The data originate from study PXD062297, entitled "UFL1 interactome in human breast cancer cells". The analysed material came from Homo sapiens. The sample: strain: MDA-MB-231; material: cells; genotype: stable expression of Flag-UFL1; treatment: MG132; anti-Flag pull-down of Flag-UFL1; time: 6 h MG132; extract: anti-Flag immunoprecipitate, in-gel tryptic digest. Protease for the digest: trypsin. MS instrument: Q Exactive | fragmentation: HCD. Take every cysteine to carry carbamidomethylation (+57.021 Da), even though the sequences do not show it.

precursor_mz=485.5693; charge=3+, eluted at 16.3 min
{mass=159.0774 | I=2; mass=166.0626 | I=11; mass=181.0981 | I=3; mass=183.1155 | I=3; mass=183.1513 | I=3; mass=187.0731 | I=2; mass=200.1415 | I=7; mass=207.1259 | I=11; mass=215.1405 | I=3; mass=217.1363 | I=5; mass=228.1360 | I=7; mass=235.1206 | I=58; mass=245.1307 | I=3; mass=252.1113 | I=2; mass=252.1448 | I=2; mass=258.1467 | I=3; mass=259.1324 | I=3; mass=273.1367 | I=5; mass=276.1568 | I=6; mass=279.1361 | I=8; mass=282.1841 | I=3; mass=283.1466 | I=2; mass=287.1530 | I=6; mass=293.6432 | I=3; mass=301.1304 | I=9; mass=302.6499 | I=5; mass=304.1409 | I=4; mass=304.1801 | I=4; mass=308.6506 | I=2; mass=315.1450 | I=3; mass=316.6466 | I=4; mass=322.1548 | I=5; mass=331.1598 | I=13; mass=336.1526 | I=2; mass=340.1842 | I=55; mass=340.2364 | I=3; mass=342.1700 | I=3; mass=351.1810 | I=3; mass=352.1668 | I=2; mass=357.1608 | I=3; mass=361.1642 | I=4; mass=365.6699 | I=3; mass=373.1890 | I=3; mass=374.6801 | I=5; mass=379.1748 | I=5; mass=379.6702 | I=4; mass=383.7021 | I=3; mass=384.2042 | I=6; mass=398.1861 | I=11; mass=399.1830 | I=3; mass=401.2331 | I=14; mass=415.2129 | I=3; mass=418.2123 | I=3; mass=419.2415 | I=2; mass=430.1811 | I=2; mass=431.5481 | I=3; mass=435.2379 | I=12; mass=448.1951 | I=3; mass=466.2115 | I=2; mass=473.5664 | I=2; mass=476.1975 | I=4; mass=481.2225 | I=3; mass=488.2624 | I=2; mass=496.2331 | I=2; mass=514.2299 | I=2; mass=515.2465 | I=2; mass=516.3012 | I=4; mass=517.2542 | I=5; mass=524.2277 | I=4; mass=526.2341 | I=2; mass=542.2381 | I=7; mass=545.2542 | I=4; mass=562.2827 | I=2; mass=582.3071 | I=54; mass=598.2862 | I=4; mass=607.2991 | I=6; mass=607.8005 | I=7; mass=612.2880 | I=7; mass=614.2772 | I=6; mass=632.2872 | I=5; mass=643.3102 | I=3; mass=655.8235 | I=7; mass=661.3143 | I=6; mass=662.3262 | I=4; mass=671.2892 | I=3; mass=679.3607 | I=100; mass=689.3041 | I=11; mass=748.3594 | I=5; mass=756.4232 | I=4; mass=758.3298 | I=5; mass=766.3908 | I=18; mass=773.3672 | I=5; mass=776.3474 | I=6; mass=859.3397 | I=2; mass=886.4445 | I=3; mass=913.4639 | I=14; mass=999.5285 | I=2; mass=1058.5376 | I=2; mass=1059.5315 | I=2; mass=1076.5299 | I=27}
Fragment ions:
- y2 +PY, 279.1361
- y3 +R, 435.2379
- y4 +F, 582.3071
- y5 +P, 679.3607
- y5++, 340.1842
- y6 +S, 766.3908
- y6++, 383.7021
- y7 +F, 913.4639
- y8 +Y, 1076.5299
- y9++ +H, 607.2991
- y10++ +P, 655.8235
- b4, 379.1748
- b5 +Y, 542.2381
- b6 +F, 689.3041
- b7 +S, 776.3474
- y3-NH3, 418.2123
- y4-NH3++, 283.1466
- y9-H2O++, 598.2862
- b4-H2O, 361.1642
- b5-H2O, 524.2277
- b6-H2O++, 336.1526
- b7-H2O, 758.3298
- b7-H2O++, 379.6702
- a4, 351.1810
- a6, 661.3143
- int PH-CO, 207.1259
- int PF-CO, 217.1363
- int PH, 235.1206
- int PF, 245.1307
- int HY-CO, 273.1367
- int HY, 301.1304
- int SPH-H2O, 304.1409
- int FR, 304.1801
- int SPH, 322.1548
- int PHY, 398.1861
- int PFR, 401.2331
- int SPFR, 488.2624
- int PHYF, 545.2542
- int PHYFS, 632.2872
- y9++ 13C, 607.8005
Ranking:
  GSPHYFSPFRPY, probability 99%
Mods: none
Calculated monoisotopic mass: 1453.6779 Da
Error: +5.6 ppm
Share of listed intensity explained: 71%
Bond coverage: 9 of 11
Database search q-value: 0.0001
From protein: Serine/arginine-rich splicing factor 9 (SRSF9, Q13242)
Stretches of unproven order: G1-S2, P11-Y12